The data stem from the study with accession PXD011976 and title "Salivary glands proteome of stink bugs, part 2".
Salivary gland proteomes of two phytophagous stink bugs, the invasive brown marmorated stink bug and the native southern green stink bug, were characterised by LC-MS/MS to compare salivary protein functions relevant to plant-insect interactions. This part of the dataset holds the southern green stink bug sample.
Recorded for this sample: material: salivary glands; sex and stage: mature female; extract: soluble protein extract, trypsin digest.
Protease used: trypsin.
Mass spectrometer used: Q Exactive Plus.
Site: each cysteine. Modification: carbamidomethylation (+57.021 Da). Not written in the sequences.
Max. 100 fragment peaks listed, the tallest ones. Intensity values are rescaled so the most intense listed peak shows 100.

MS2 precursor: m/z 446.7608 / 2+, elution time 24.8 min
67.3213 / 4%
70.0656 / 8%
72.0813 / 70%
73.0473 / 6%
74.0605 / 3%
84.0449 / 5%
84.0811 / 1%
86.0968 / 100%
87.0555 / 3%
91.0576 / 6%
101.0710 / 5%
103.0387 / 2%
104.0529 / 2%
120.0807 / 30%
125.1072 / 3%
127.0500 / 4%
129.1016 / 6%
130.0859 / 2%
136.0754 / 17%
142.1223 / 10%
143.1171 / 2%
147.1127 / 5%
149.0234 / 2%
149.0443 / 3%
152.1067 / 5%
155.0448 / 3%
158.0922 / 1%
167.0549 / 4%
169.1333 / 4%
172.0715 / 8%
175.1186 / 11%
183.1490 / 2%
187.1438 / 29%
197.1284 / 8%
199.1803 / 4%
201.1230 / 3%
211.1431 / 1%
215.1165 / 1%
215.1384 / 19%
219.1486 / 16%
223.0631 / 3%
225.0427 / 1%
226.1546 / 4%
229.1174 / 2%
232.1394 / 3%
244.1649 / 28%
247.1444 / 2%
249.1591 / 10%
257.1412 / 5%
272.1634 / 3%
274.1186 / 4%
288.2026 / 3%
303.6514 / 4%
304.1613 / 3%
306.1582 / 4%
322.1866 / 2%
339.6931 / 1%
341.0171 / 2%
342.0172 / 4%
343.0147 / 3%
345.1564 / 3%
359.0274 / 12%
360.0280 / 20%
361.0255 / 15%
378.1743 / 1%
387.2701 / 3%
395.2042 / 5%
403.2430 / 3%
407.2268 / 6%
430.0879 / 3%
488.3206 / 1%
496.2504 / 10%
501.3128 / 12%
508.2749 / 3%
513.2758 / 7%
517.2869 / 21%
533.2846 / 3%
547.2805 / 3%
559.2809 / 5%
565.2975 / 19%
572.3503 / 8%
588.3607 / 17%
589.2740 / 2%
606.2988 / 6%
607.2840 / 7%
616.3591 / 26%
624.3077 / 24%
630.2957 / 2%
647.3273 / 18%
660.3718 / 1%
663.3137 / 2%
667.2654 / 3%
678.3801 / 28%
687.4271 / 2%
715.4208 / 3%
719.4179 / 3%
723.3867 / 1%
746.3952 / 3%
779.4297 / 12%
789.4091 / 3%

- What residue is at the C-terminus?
  K, lysine.

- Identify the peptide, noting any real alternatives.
  * LTLGTYPK (almost certain)

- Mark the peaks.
  147.1127	y1
244.1649	y2
407.2268	y3
508.2749	y4
565.2975	y5
678.3801	y6
339.6931	y6^2
779.4297	y7
215.1384	b2
129.1016	y1-H2O
130.0859	y1-NH3
226.1546	y2-H2O
547.2805	y5-H2O
660.3718	y6-H2O
197.1284	b2-H2O
187.1438	a2
70.0656	immonium P
74.0605	immonium T
84.0811	immonium K-NH3
86.0968	immonium L/I
136.0754	immonium Y
Further peaks fit a co-eluting peptide: GNFANVIR, charge 2, m/z 445.75; its peaks: b2 172.0715, y1 175.1186, y2 288.2026, y3 387.2701, y4 501.3128, y5 572.3503, y6 719.4179